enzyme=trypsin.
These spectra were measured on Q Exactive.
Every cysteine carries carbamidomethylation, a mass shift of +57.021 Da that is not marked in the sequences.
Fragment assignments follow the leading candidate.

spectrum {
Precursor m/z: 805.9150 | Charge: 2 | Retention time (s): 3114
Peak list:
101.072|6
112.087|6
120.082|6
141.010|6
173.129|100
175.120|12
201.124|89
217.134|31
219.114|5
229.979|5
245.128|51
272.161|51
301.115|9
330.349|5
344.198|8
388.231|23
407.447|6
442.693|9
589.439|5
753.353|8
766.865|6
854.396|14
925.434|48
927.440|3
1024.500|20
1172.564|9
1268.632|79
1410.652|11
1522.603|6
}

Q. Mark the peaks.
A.
- a2, 173.129
- b2, 201.124
- y11, 1268.632
- internal PF, 245.128
- b3, 272.161
- y8, 925.434
- internal PF-28, 217.134
- y3, 388.231
- y9, 1024.500
- y7, 854.396
- y1, 175.120
- y6, 753.353
- internal PFV, 344.198
- imm(F), 120.082
- imm(R-17), 112.087

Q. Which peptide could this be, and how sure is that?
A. TVAAPFVATYSDVNR
P(correct): 0.99
Other possibilities: none

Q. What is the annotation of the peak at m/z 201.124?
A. That's b2 at m/z 201.124, in other words the first 2 residues (TV), charge 1+.

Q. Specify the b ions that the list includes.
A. b2 and b3.

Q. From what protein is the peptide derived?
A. S-adenosyl-l-methionine hydroxide adenosyltransferase C-terminal domain-containing protein (HMPREF9195_00383, A0AA87TH62, Treponema medium), residues 80 to 94.